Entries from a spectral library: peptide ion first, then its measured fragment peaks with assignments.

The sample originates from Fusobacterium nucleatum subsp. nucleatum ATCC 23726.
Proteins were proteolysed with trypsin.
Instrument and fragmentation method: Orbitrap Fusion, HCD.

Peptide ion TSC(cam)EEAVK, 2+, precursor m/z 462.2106
98.0598	56	?
101.0708	57	?
105.0658	112	?
116.0707	285	?
129.1025	320	y1-H2O
130.0864	280	y1-NH3
133.0431	327	immonium C(cam)
136.0759	419	?
143.0818	282	?
143.1182	43	int. AV-CO
145.0611	82	?
147.1130	562	y1
161.0926	999	a2
161.1231	41	?
167.0565	70	?
171.0770	71	b2-H2O
171.1127	54	int. AV
173.4368	141	?
181.0974	68	?
189.0875	355	b2
193.0978	77	?
199.0717	40	?
201.0887	66	int. EA
213.0346	42	?
220.0766	56	int. SC(cam)-CO
246.1822	254	y2
248.0710	170	int. SC(cam)
259.0938	116	int. EE
262.0867	86	int. C(cam)E-CO
273.0546	43	?
286.1025	44	?
290.0826	256	int. C(cam)E
292.1324	71	?
312.1215	90	int. EEA-H2O
317.2205	327	y3
330.1326	246	int. EEA
331.1239	72	?
359.0305	549	?
368.1710	129	y6++
377.1165	84	int. SC(cam)E
383.2018	41	?
411.6862	55	y7++
419.1262	380	int. C(cam)EE
428.2531	78	y4-H2O
429.0902	82	?
429.2197	57	?
431.1920	68	?
443.2165	55	?
446.2635	309	y4
472.1524	78	?
488.1509	59	?
490.1646	465	int. C(cam)EEA
492.1633	57	?
506.1610	73	int. SC(cam)EE
557.2945	121	y5-H2O
559.1833	65	?
561.2345	64	?
575.3080	473	y5
577.1984	116	?
589.2264	87	?
718.3111	67	y6-NH3
735.3385	688	y6
804.3706	65	y7-H2O
822.3705	373	y7
Probability: 99%

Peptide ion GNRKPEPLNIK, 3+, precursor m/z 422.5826
115.0881	95	?
120.0820	161	?
127.0514	59	?
129.1036	744	y1-H2O
130.0876	584	y1-NH3
136.0773	156	?
147.1145	999	y1
173.4535	159	?
183.1514	229	int. PL-CO
195.1148	138	?
199.1111	124	int. PE-CO
200.1415	137	int. LN-CO
211.1465	186	int. PL
227.1066	132	int. PE
228.1374	123	int. LN
249.1638	403	?
258.1470	63	?
260.2016	119	y2
263.1685	61	?
268.1795	57	?
276.1623	102	?
277.1617	136	b5++
292.6955	138	y5++
310.1806	376	?
318.6871	74	?
319.1804	56	?
325.1926	538	int. PLN
326.1909	146	?
327.6920	125	?
328.1793	429	b3
329.1783	69	?
332.6840	75	b6-H2O++
341.6898	112	b6++
345.2064	181	?
357.2151	98	y6++
374.2458	188	y3
382.2254	81	?
390.2134	170	b7++
390.7216	74	?
406.1682	520	?
410.2881	71	?
429.2805	84	?
432.7621	160	?
438.2707	122	b4-H2O
439.2468	82	b4-NH3
446.7629	182	b8++
447.2578	60	?
456.2768	355	b4
487.3317	121	y4
495.2699	106	b9-NH3++
503.7834	143	b9++
539.3099	71	?
567.3215	74	?
584.3879	396	y5
585.3809	129	?
654.3771	130	a6
682.3747	284	b6
695.4146	69	y6-H2O
734.3613	61	?
779.4005	107	?
796.4202	59	?
864.5123	60	?
892.4703	71	?
1006.5597	78	b9
Probability: 99%